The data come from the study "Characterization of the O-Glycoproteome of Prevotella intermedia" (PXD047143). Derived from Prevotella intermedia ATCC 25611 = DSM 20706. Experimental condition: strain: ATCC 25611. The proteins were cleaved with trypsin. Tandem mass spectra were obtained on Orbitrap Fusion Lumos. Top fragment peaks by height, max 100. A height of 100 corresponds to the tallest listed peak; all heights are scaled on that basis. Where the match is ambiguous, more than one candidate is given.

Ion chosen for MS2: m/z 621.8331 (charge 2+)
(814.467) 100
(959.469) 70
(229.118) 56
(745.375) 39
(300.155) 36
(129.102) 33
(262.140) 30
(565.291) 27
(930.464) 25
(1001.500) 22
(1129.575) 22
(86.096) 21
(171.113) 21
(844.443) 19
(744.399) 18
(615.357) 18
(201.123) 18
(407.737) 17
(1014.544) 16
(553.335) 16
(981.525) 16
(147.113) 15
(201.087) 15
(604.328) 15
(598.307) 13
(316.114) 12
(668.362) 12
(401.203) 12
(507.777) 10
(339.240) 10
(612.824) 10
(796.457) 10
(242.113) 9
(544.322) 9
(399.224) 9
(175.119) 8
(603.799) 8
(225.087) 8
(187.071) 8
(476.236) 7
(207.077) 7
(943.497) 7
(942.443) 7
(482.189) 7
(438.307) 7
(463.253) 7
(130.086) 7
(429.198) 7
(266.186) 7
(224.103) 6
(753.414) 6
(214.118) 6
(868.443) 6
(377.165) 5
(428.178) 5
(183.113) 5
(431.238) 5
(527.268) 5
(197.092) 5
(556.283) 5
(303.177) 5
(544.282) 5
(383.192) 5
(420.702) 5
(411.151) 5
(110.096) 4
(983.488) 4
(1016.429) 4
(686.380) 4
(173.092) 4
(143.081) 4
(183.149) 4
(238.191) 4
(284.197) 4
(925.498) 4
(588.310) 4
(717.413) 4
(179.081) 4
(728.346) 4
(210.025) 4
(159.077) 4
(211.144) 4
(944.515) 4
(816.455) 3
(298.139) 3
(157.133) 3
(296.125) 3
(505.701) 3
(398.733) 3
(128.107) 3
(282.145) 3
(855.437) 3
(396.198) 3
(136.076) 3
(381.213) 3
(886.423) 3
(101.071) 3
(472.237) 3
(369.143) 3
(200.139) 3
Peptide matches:
* LK(+42.01)DVFANHTR (65%)
* (+42.01)-LKDVFANHTR (25%)
Peak annotations (best match):
86.096  immonium L/I
175.119  y1
266.186  b2-18
284.197  b2
381.213  b3-18
396.198  y3-17
399.224  b3
527.268  y4
556.283  y9-18(2+)
565.291  y9(2+)
598.307  y5
612.824  parent-18(2+)
728.346  y6-17
745.375  y6
844.443  y7
942.443  y8-17
959.469  y8
1129.575  y9